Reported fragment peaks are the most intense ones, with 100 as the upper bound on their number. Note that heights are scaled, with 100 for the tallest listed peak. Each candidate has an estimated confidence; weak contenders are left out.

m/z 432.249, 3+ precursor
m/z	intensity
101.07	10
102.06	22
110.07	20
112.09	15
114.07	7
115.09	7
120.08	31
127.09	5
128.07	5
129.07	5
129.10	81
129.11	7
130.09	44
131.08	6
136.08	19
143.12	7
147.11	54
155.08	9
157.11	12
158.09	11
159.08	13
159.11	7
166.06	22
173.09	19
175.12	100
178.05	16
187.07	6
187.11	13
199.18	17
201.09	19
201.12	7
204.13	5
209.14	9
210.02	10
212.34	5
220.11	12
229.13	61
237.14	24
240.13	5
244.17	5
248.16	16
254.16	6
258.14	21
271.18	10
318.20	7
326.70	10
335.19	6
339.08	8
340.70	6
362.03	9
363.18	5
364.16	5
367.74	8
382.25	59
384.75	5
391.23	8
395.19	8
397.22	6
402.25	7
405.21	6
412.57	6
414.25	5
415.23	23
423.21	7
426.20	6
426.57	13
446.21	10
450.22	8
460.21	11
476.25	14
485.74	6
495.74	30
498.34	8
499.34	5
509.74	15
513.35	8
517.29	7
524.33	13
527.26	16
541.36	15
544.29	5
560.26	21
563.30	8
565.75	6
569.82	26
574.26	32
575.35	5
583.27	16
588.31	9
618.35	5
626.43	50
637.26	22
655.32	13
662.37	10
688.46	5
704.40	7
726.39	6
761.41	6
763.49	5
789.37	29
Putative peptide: RPSGEQVPIRR, confident, 99%
PTMs: none | Elemental formula: C54H95N21O16 | Matched intensity: 21% | Source protein: Glutamyl aminopeptidase (Enpep, P16406) | Taxon: Mus musculus | Measured neutral mass: 1293.725 Da | Order taken from the database: S3-E5, P8-R10
What each peak is:
ion	m/z
y1	175.12
y4	541.36
y4^2	271.18
y6^2	384.75
y10^2	569.82
b2	254.16
b5	527.26
b6	655.32
y1-18	157.11
y1-17	158.09
y4-17	524.33
b2-17	237.14
a1	129.11
precursor-17^3	426.57
Q immonium	101.07
E immonium	102.06
R-17 immonium	112.09

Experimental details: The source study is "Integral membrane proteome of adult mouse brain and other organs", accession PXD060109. Species: Mus musculus. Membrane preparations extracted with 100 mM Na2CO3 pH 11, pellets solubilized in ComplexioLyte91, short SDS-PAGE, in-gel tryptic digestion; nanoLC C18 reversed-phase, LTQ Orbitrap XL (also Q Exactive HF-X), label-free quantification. Conditions of this sample: genotype: wild type; material: intestine; extract: integral membrane fraction (carbonate-extracted); time: adult. enzyme=trypsin.